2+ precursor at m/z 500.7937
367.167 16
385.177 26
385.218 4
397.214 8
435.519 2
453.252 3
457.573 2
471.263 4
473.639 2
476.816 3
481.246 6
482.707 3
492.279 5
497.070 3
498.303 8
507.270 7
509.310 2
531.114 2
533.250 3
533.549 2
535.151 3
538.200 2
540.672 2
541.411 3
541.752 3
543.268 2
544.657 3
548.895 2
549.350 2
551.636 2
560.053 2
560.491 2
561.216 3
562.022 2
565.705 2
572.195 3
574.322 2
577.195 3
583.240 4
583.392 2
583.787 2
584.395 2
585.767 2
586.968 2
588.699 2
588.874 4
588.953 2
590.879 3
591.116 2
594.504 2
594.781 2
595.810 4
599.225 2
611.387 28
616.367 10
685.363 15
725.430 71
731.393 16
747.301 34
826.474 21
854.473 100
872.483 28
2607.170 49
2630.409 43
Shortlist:
1. LRDIINEK [0.99]
Modified residues: none; Elemental formula: C43H77N13O14; Monoisotopic mass: 999.5713 Da; Precursor error: +1.6 ppm; Intensity explained: 44%; Bonds covered: 6 of 7; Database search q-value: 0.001; Protein match: Proline racemase (CD630_32370, Q17ZY4); Residues: 202-209; Organism: Clostridioides difficile; Residues whose order the peaks leave open: L1-R2
Explained peaks: 854.473 is b7, 725.430 is b6, 611.387 is b5, 826.474 is a7, 731.393 is y6, 616.367 is y5, 498.303 is b4, 492.279 is p-NH3²⁺, 385.218 is b3, 583.392 is a5

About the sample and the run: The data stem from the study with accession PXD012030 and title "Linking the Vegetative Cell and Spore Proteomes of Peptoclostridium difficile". The sample material stems from Clostridioides difficile 630. The sample: strain: 630; method: 15N metabolic labelling; ZIC-HILIC fractionation; nanoLC FT-ICR MS/MS. The digest was prepared with trypsin.